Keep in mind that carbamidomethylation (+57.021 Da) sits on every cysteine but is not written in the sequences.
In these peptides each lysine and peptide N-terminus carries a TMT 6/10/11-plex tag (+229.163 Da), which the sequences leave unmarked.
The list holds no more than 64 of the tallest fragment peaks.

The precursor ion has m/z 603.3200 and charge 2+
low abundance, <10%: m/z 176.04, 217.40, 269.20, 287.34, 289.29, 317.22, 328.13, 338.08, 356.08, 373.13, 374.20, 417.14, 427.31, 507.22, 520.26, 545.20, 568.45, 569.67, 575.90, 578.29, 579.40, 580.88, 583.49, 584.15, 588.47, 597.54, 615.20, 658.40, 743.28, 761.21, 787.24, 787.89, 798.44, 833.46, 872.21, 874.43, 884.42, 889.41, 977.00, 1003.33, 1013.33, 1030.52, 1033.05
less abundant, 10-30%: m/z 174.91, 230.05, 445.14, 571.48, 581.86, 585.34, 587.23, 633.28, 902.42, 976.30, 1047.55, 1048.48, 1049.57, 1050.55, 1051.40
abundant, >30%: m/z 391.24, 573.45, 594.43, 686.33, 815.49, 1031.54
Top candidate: SQQLESER, 99%
Modifications: only the fixed ones
Backbone bonds with an ion: 7 of 7
Source protein: Protein CIP2A (Cip2a, Q8BWY9)
Protein positions: 697-704
Taxon: Mus musculus
Fragment ions: y1 at 174.91, y3 at 391.24, y4 at 520.26, y5 at 633.28, y6 at 761.21, y7 at 889.41, b2 at 445.14, b3 at 573.45, b4 at 686.33, b5 at 815.49, b6 at 902.42, b7 at 1031.54, y3-H2O at 373.13, y3-NH3 at 374.20, y5-H2O at 615.20, y6-H2O at 743.28, b2-H2O at 427.31, b5-NH3 at 798.44, b6-H2O at 884.42, b7-H2O at 1013.33, a1 at 289.29, a2 at 417.14, a3 at 545.20, a4 at 658.40, a6 at 874.43, p-H2O++ at 594.43

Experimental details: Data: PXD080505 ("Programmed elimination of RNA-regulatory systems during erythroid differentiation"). Species in the dataset: Homo sapiens and Mus musculus. Sample conditions: material: sorted blood reticulocytes; method: TMT multiplexed, SPS-MS3 with FAIMS; fraction: BPRP fraction 05. Peptides were produced with trypsin as the protease. Fragmentation = CID. Fragments were measured at unit resolution, so match them within 0.5 m/z.